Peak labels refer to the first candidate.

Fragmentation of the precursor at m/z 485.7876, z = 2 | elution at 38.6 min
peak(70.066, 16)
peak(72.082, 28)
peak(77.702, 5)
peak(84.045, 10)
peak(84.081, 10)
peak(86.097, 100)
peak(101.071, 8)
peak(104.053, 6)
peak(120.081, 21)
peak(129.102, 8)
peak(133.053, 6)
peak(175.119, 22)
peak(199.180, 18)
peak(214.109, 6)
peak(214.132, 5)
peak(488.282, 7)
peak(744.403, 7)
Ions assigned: 84.045 is imm E-H2O, 86.097 is imm L/I, 101.071 is imm Q, 175.119 is y1, 199.180 is a2, 488.282 is y4, 744.403 is y6
Candidates:
- LLQQALER | 0.90
Modified residues: none
Formula: C42H75N13O13
Calculated monoisotopic mass: 969.5607 Da
Bond coverage: 3 of 7
Neutral mass: 969.561 Da
Order taken from the database: A5-E7

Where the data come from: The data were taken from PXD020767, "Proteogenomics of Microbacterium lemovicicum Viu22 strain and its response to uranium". The specimen is from Microbacterium sp. LEw-1055. Proteins separated by SDS-PAGE, bands sliced and digested with trypsin; peptides analysed by nanoLC-MS/MS on a Q Exactive HF with a 180-min gradient. The sample: strain: Viu22. Digested with trypsin. Data acquired on Q Exactive HF.